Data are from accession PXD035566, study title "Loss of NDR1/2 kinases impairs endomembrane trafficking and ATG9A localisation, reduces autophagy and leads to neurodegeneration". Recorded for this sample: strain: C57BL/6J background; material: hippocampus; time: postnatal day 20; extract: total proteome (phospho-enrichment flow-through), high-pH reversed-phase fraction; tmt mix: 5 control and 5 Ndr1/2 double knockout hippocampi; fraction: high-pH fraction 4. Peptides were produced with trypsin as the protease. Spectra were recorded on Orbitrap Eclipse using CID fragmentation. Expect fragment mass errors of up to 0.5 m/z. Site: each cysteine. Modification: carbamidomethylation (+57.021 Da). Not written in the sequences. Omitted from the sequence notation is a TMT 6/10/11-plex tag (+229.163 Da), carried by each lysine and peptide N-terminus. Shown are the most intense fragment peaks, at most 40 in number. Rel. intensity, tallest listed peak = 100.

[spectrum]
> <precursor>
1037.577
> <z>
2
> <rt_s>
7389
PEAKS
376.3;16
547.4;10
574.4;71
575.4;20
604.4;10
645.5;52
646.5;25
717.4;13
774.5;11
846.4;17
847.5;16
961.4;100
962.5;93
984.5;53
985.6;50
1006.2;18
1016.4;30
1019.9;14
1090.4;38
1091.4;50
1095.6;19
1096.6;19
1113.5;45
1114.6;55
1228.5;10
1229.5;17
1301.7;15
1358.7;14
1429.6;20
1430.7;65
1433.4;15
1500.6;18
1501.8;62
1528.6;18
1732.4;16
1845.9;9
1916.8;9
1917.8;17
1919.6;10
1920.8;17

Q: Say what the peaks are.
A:
mz,ion
376.3,y1
574.4,y3
645.5,y4
774.5,y5
984.5,y7
1113.5,y8
1228.5,y9
547.4,b3
604.4,b4
717.4,b5
846.4,b6
961.4,b7
1090.4,b8
1429.6,b11
1500.6,b12
1095.6,y8-18
575.4,y3+i
646.5,y4+i

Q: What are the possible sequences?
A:
1) LGFGLEDEPLEAPTK [firm]

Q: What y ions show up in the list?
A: y1, y3, y4, y5, y7, y8 and y9.

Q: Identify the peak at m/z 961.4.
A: For m/z 961.4, the assignment is b7: the first 7 residues (LGFGLED), charge 1+.